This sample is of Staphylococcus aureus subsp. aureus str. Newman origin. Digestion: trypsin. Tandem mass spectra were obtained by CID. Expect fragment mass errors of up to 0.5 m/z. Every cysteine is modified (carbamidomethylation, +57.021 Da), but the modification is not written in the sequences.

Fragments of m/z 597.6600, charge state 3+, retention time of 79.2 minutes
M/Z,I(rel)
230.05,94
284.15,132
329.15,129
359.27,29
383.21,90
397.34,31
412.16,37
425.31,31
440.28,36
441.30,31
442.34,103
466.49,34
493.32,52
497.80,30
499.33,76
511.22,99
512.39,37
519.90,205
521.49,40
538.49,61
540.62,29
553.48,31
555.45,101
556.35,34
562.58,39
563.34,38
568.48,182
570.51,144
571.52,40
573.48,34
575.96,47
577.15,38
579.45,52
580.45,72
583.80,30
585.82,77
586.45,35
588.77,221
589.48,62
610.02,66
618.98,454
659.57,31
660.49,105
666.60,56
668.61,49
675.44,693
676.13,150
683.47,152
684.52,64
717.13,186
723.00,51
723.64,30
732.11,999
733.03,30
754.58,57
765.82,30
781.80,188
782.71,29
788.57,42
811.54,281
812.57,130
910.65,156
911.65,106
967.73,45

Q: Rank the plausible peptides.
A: DNVLITPHIGSASVTTR[Label:13C(6)15N(4)]
Confidence in the match: 99%

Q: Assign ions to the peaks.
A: 230.05 [b2] | 329.15 [b3] | 442.34 [b4] | 519.90 [y10++] | 555.45 [b5] | 568.48 [y11++] | 573.48 [y5] | 618.98 [y12++] | 675.44 [y13++] | 732.11 [y14++] | 781.80 [y15++] | 788.57 [y8]

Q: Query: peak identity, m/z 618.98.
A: m/z 618.98 is due to y12++, that is, the last 12 residues (TPHIGSASVTTR), charge 2+.

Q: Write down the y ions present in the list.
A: y5, y8, y10, y11, y12, y13, y14 and y15.

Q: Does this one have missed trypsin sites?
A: No missed cleavages.